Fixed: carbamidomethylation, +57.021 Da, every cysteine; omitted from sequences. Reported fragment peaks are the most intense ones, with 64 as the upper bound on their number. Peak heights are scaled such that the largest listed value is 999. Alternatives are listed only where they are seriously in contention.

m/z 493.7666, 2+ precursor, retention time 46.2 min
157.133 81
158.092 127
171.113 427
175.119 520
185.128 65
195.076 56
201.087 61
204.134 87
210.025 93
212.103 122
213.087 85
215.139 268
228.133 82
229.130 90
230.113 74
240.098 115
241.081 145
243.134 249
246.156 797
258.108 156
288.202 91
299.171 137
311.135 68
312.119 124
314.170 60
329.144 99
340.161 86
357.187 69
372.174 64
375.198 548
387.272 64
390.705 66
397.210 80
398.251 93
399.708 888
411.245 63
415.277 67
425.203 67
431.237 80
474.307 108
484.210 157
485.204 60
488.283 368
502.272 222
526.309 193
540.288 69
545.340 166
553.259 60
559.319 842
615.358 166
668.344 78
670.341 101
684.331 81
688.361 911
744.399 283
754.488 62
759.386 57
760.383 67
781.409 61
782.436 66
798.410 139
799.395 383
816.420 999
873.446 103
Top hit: AVQEALEAR
Confidence: confident
Mods: none; Calculated mass: 985.5193 Da; Taxon: Ruegeria pomeroyi; Residues the ladder does not order: A1-V2
Peak identities:
| m/z | ion |
|---|---|
| 816.420 | y7 |
| 688.361 | y6 |
| 399.708 | y7-H2O++ |
| 559.319 | y5 |
| 246.156 | y2 |
| 375.198 | y3 |
| 175.119 | y1 |
| 171.113 | b2 |
| 799.395 | y7-NH3 |
| 488.283 | y4 |
| 258.108 | internal QE |
| 798.410 | y7-H2O |
| 299.171 | b3 |
| 158.092 | y1-NH3 |
| 240.098 | internal QE-H2O |
| 329.144 | internal QEA |
| 229.130 | y2-NH3 |
| 228.133 | internal VQ |
| 157.133 | internal AL-CO |
| 230.113 | internal QE-CO |
| 357.187 | y3-H2O |
| 311.135 | internal QEA-H2O |
| 185.128 | internal AL |
| 201.087 | internal EA |
| 314.170 | internal EAL |
Looks chimeric with: LEEIAQARG, charge 2, m/z 493.77; its peaks: b2 243.134, b3 372.174, y4 431.237, y5 502.272, y6 615.358, y7 744.399, y8 873.446

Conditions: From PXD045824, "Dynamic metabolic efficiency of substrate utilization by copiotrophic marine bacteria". Species listed for the study: Alteromonas macleodii and Ruegeria pomeroyi DSS-3. Sample details: strain: DSS-3; material: cells; medium: acetate. Proteins were subjected to digestion with trypsin. The instrument used was Orbitrap Fusion.